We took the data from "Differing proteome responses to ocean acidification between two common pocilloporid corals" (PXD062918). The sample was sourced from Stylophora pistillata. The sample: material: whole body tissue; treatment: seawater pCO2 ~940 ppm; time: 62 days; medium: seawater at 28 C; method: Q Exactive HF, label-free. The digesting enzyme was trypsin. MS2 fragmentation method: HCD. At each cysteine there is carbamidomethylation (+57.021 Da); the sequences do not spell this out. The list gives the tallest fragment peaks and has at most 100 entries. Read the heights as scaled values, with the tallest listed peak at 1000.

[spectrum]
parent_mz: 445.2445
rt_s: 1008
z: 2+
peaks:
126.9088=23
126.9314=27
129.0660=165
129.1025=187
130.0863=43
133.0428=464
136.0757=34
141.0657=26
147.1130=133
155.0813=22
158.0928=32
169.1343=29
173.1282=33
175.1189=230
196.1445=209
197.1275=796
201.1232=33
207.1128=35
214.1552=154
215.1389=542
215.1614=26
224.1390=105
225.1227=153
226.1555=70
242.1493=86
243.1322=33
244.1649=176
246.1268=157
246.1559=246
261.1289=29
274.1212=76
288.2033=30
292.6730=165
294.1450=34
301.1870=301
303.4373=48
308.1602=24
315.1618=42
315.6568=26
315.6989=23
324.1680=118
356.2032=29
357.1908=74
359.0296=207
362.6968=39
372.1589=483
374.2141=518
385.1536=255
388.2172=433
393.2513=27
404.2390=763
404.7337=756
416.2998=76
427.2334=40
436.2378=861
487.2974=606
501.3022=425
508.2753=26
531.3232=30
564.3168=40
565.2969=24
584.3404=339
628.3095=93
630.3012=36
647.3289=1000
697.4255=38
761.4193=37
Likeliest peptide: QLM(+15.99)LSGPK
Posterior probability: 0.99
Alternative assignments: -
Chemical formula: C38H68N10O12S; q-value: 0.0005; Source protein: Spectrin beta chain, non-erythrocytic 1 (SPTBN1, A0A2B4S1Q1); Residues: 697-704; Species: Stylophora pistillata; Residues whose order the peaks leave open: none
Matched peaks: y1 147.1130; y2 244.1649; y3 301.1870; y4 388.2172; y5 501.3022; y7 761.4193; b2 242.1493; y1-H2O 129.1025; y1-NH3 130.0863; y2-H2O 226.1555; y6-CH4SO 584.3404; y7-CH4SO 697.4255; b2-H2O 224.1390; b2-NH3 225.1227; b3-NH3 372.1589; b6-H2O 628.3095; a2 214.1552; parent-H2O(2+) 436.2378